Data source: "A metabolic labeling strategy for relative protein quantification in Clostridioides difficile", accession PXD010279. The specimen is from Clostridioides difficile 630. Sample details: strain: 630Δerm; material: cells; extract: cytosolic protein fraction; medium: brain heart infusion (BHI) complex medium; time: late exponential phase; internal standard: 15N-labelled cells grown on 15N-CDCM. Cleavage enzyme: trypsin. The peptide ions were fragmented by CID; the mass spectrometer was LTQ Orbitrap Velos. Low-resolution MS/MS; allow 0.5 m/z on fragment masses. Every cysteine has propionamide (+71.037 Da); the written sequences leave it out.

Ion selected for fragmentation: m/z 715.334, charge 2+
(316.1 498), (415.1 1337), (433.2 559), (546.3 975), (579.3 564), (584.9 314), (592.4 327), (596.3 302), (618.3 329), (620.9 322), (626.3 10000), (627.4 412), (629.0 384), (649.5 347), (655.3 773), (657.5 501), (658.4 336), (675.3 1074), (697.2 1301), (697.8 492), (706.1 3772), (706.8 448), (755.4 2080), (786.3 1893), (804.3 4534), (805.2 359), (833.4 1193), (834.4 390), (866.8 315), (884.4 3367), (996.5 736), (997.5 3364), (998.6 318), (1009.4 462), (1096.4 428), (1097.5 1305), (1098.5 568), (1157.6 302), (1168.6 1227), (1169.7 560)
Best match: DMSVIEEPPQER - 0.99
Mods: none; Chemical formula: C59H96N16O23S; From protein: Transcription-repair-coupling factor (mfd, Q181A0); Residues: 787-798; Neutral mass: 1428.653 Da; Stretches of unproven order: D1-M2, P8-R12
Assigned peaks:
316.1	b3-H2O
415.1	b4-H2O
433.2	b4
546.3	b5
592.4	y10++
626.3	y5
627.4	y5 iso1
675.3	b6
706.1	parent-H2O++
755.4	y6
786.3	b7-H2O
804.3	b7
805.2	b7 iso1
884.4	y7
997.5	y8
1096.4	y9